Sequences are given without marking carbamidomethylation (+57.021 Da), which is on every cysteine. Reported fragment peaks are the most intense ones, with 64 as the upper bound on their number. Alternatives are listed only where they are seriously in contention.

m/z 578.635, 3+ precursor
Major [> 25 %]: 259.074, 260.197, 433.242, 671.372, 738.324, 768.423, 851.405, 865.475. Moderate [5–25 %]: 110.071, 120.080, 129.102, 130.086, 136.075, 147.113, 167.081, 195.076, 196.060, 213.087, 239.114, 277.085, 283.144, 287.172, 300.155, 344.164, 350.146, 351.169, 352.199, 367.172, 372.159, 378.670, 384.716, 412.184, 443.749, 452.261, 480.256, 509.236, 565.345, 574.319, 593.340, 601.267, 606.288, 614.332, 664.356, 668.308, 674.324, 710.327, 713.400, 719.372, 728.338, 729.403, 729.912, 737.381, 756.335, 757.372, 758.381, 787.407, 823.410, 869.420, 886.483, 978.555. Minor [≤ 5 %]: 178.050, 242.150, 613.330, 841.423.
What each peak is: 147.113 (y1 +K) | 260.197 (y2 +I) | 574.319 (y5 +AQD) | 671.372 (y6 +P) | 768.423 (y7 +P) | 384.716 (y7(2+)) | 865.475 (y8 +P) | 433.242 (y8(2+)) | 978.555 (y9 +L) | 729.403 (y13(2+)) | 277.085 (b2 +EM(ox)) | 756.335 (b6) | 378.670 (b6(2+)) | 869.420 (b7 +L) | 129.102 (y1-18) | 130.086 (y1-17) | 664.356 (y12-17(2+)) | 213.087 (b2-64) | 259.074 (b2-18) | 372.159 (b3-18) | 601.267 (b5-18) | 738.324 (b6-18) | 851.405 (b7-18) | 728.338 (a6) | 841.423 (a7) | 239.114 (int TH) | 242.150 (int IQ) | 352.199 (int THL) | 367.172 (int QTH) | 412.184 (int PAQD) | 480.256 (int IQTH) | 509.236 (int PPAQD) | 606.288 (int PPPAQD) | 110.071 (imm. H)
Assignment: EM(ox)IQTHLPPPAQDIK
Estimated confidence: almost certain
Formula: C76H124N20O24S
Calculated monoisotopic mass: 1732.8818 Da
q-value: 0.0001
Protein: cytochrome-b5 reductase (KIW84_032865, A0A9D4XYP2)
Residues whose order the peaks leave open: E1-M2, I3-H6, A11-D13

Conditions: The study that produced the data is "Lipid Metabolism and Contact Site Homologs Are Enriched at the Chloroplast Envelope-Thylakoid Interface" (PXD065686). This sample is of Lathyrus oleraceus origin. Sample conditions: material: chloroplast membrane fraction; extract: sucrose gradient membrane fraction, in-gel tryptic digest. Protein digestion was performed with trypsin. MS instrument: Orbitrap Eclipse.